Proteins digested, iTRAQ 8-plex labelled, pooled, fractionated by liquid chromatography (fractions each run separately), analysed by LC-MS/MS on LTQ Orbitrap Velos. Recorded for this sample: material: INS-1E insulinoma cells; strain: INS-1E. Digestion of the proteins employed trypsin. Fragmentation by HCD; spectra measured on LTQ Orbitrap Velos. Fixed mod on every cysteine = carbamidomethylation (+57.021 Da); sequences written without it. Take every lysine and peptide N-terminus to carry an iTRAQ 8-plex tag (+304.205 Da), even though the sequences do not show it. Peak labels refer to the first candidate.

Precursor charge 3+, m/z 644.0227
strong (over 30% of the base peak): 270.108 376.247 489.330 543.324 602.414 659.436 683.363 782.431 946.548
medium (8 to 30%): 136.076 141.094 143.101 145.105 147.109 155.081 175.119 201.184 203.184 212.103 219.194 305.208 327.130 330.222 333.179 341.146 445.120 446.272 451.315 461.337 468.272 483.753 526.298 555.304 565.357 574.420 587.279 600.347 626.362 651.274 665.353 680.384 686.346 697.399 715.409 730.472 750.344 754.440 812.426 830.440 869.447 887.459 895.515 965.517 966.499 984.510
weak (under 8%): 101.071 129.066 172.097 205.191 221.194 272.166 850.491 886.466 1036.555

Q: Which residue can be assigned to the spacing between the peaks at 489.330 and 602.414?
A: The two peaks differ by 113.084; this matches leucine or isoleucine (L/I), residue mass 113.084.

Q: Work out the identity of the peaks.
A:
175.119 y(1) +R
446.272 y(4) +GTI
543.324 y(5) +P
272.166 y(5)++
715.409 y(7) +AT
830.440 y(8) +D
887.459 y(9) +G
984.510 y(10) +P
376.247 b(1) +A
489.330 b(2) +L
602.414 b(3) +I
659.436 b(4) +G
730.472 b(5) +A
946.548 b(7) +TD
526.298 y(5)-NH3
626.362 y(6)-H2O
697.399 y(7)-H2O
812.426 y(8)-H2O
869.447 y(9)-H2O
966.499 y(10)-H2O
483.753 y(10)-H2O++
461.337 a(2)
574.420 a(3)
965.517 prec++
101.071 internal GA-CO
129.066 internal GA
155.081 internal PG
270.108 internal DPG
341.146 internal PGDA
305.208 whole tag

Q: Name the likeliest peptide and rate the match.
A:
#1 ALIGATDPGDATPGTIR (very high)

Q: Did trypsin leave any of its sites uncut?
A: Count: 0.

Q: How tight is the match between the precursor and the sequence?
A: Computed m/z 644.0231, giving -0.6 ppm error.

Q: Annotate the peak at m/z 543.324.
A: The ion at m/z 543.324 is y(5), corresponding to the last 5 residues (PGTIR), charge 1+.